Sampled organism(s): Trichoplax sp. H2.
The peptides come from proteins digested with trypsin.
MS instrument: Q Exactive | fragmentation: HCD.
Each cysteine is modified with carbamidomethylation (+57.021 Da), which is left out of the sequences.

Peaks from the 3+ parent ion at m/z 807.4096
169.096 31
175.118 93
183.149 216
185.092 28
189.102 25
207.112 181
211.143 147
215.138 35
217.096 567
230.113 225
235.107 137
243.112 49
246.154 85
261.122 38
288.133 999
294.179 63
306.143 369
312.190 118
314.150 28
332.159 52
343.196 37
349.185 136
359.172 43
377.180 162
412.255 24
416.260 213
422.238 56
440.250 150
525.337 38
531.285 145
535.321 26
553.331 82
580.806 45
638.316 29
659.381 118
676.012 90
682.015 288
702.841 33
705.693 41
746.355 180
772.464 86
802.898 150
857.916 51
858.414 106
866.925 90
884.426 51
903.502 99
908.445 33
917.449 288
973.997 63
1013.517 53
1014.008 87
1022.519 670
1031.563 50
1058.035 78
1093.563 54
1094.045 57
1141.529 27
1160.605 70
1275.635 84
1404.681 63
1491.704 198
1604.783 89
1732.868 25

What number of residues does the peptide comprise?
It contains 22 residues.

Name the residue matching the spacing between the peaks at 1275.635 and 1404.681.
Spacing 129.046 -> glutamate (E), residue mass 129.043.

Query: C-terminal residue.
The residue is arginine (R).

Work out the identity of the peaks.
[(175.12, "y(1) +R"), (246.15, "y(2) +A"), (416.26, "y(4) +AV"), (531.29, "y(5) +D"), (659.38, "y(6) +K"), (772.46, "y(7) +L"), (903.50, "y(8) +M"), (1031.56, "y(9) +Q"), (1160.61, "y(10) +E"), (580.81, "y(10)++"), (1275.64, "y(11) +D"), (638.32, "y(11)++"), (1404.68, "y(12) +E"), (702.84, "y(12)++"), (1491.70, "y(13) +S"), (746.36, "y(13)++"), (1604.78, "y(14) +L"), (802.90, "y(14)++"), (866.93, "y(15)++ +Q"), (917.45, "y(16)++ +T"), (974.00, "y(17)++ +L"), (1022.52, "y(18)++ +P"), (1058.04, "y(19)++ +A"), (705.69, "y(19)+++"), (1093.56, "y(20)++ +A"), (235.11, "b(2) +FS"), (306.14, "b(3) +A"), (377.18, "b(4) +A"), (857.92, "y(15)-H2O++"), (858.41, "y(15)-NH3++"), (908.45, "y(16)-H2O++"), (1013.52, "y(18)-H2O++"), (1014.01, "y(18)-NH3++"), (217.10, "b(2)-H2O"), (288.13, "b(3)-H2O"), (359.17, "b(4)-H2O"), (207.11, "a(2)"), (349.19, "a(4)"), (169.10, "int(AP)"), (183.15, "int(PL-CO)"), (211.14, "int(PL)"), (215.14, "int(LT)"), (230.11, "int(TQ)"), (294.18, "int(PLT-H2O)"), (312.19, "int(PLT)"), (343.20, "int(LTQ)"), (440.25, "int(PLTQ)"), (553.33, "int(PLTQL)")]

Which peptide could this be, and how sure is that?
FSAAPLTQLSEDEQMLKDAVAR
Match probability: 99%